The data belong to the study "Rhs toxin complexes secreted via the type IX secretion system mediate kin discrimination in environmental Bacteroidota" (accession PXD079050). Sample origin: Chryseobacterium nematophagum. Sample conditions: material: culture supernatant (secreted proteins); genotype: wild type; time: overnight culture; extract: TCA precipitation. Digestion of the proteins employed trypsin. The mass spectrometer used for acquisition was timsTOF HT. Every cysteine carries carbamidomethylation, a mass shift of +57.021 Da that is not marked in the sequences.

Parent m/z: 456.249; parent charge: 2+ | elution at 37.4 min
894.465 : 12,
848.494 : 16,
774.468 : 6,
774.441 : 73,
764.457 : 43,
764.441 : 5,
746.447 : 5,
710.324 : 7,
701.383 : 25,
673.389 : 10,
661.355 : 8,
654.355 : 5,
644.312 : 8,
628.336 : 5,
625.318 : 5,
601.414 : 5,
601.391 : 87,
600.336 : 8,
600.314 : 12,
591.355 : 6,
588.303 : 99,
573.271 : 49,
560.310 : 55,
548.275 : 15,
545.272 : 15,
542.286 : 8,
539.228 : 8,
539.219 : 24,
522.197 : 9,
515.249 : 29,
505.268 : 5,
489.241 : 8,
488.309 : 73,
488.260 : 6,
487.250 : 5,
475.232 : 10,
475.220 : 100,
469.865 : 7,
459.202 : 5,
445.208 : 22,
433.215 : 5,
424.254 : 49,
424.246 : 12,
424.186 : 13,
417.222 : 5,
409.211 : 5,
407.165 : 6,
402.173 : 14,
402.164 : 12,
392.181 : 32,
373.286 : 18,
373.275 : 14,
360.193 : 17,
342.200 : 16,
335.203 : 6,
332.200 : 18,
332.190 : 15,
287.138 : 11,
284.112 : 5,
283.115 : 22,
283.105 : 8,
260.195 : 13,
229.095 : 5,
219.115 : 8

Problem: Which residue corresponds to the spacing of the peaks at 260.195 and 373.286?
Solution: Observed 113.091, residue mass 113.084, matched to leucine or isoleucine (L/I).

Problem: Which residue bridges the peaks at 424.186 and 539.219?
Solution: Observed 115.033, residue mass 115.027, matched to aspartate (D).

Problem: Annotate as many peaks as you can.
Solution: 260.195 = y2 +LK, 373.286 = y3 +I, 488.309 = y4 +D, 601.391 = y5 +I, 764.457 = y6 +Y, 424.186 = b3 +M[+15.9949]YI, 539.219 = b4 +D, 746.447 = y6-18, 360.193 = b3-64, 475.220 = b4-64, 588.303 = b5-64, 283.115 = a2, 342.200 = int IDI, 392.181 = int YID, 505.268 = int YIDI

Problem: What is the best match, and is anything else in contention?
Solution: M[+15.9949]YIDILK (99%)

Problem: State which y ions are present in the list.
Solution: y2, y3, y4, y5 and y6.

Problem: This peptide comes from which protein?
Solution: Peptidase M12A domain-containing protein (D1631_10495, A0A3M7THF3), residues 608 to 614; number of other genes with the same peptide: 1.